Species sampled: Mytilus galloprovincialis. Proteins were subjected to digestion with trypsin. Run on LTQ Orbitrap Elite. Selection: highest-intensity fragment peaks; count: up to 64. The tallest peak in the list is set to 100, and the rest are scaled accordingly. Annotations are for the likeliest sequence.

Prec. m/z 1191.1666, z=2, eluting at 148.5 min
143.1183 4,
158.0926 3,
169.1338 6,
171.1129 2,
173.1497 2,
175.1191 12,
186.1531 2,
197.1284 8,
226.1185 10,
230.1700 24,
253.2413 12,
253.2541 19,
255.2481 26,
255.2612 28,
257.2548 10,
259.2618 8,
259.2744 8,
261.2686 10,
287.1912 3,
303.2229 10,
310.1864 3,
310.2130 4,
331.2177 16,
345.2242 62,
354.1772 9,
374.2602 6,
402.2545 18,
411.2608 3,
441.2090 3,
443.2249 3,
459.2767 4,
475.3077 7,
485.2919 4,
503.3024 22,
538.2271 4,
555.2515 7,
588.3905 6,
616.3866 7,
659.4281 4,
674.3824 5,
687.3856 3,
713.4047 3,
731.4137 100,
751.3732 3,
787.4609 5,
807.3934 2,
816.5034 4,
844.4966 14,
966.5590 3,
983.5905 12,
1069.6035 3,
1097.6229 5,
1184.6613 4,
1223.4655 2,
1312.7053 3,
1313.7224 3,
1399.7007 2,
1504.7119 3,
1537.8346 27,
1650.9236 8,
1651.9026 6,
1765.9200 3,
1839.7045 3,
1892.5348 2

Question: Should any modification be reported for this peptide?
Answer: Yes. Mods: a TMT 6/10/11-plex tag on the N-terminus.

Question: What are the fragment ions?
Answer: internal-GI-CO 143.1183 | y1-NH3 158.0926 | internal-PV-CO 169.1338 | internal-GI 171.1129 | y1 175.1191 | internal-PV 197.1284 | internal-PQ 226.1185 | intact tag 230.1700 | a1 303.2229 | internal-PVI 310.2130 | b1 331.2177 | y3 345.2242 | internal-PQQ 354.1772 | a2 374.2602 | b2 402.2545 | internal-PVIT 411.2608 | internal-PQQS 441.2090 | y4-NH3 443.2249 | a3 475.3077 | b3-H2O 485.2919 | b3 503.3024 | internal-PQQSN 555.2515 | a4 588.3905 | b4 616.3866 | y6 674.3824 | b5-H2O 713.4047 | b5 731.4137 | y7 787.4609 | a6 816.5034 | b6 844.4966 | y9-NH3 966.5590 | y9 983.5905 | b8 1069.6035 | y10 1097.6229 | y11 1184.6613 | y14 1537.8346 | y15 1650.9236

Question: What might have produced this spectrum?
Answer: [TMT6plex]-TATIDIPQQSNPVITIDGIR
Probability correct: 99%